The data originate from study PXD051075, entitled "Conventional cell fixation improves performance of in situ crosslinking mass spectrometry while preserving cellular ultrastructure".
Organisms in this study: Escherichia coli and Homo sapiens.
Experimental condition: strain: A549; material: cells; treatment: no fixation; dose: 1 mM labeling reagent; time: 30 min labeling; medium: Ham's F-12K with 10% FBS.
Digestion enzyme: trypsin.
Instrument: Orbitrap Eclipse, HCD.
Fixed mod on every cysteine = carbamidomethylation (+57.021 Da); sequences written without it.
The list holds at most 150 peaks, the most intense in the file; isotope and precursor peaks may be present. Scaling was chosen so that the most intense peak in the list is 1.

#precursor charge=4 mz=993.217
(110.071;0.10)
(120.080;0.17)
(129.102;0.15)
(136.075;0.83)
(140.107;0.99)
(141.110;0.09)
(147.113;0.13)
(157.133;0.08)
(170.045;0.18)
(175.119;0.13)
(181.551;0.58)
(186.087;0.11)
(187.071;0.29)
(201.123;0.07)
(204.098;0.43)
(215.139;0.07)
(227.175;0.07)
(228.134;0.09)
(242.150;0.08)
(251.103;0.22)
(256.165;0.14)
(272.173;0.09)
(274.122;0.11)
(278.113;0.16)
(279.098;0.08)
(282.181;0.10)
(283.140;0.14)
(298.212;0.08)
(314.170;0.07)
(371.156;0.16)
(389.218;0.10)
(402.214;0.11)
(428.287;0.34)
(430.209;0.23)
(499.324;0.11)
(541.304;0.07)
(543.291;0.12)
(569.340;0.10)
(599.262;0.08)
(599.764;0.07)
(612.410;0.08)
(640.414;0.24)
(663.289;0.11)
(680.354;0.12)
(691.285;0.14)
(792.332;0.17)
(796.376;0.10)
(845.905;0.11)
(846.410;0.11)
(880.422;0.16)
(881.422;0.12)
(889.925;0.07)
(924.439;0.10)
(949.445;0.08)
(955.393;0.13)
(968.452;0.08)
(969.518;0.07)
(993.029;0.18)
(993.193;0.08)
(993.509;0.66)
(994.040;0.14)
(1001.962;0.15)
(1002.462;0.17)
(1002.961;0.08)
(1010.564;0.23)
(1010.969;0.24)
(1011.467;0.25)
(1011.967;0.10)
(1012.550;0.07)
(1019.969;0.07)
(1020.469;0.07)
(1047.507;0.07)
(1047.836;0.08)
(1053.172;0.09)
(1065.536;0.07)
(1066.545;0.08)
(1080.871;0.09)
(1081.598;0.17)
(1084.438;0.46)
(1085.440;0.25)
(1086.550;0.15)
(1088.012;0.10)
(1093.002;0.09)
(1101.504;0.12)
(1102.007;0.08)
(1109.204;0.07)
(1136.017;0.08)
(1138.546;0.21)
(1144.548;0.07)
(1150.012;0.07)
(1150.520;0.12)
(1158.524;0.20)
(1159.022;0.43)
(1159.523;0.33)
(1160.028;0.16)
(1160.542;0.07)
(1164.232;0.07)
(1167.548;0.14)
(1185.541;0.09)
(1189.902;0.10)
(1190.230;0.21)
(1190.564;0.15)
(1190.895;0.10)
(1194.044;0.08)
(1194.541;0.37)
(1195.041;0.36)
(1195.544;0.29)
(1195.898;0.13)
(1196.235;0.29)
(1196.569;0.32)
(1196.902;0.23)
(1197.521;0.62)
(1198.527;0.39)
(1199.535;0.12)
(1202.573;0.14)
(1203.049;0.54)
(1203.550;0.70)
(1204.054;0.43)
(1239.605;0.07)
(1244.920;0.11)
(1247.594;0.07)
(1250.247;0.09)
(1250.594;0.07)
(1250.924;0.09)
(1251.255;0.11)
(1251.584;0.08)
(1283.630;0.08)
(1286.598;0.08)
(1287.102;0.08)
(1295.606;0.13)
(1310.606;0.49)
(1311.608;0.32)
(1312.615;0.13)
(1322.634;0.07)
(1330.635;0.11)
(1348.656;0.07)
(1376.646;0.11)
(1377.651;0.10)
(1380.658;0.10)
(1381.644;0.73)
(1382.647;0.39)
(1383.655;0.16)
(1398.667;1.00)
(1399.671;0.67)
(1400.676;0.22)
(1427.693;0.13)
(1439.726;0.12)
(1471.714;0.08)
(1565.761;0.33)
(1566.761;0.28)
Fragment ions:
y2	204.10
y23^2	1203.05
y25^2	1330.64
b2	279.10
b6	691.29
b7	792.33
b8	955.39
b9	1084.44
b10	1197.52
b10^2	599.26
b11	1310.61
b12	1381.64
b13	1565.76
y2-18	186.09
y2-17	187.07
y23-18^2	1194.04
y23-17^2	1194.54
y24-17^2	1286.60
a2	251.10
a6	663.29
internal-PGQ	283.14
internal-LLA	298.21
internal-QFI	389.22
internal-PGQF	430.21
internal-PGQFI	543.29
internal-PGQFIH	680.35
imm(H)	110.07
imm(F)	120.08
imm(Y)	136.08
b10^2 iso1	599.76
b9 iso1	1085.44
y23-17^2 iso1	1195.04
y23-17^2 iso2	1195.54
b10 iso1	1198.53
b10 iso2	1199.54
y23^2 iso1	1203.55
y23^2 iso2	1204.05
y24-17^2 iso1	1287.10
b11 iso1	1311.61
b11 iso2	1312.62
b12 iso1	1382.65
b12 iso2	1383.66
b13 iso1	1566.76
Proposed peptides:
1. DYFGAHTYELLAK(+56.03)PGQFIHTNWTGHGGTVSSSSYNA, probability 0.40
2. none of these, probability 0.60
Measured neutral mass: 3968.839 Da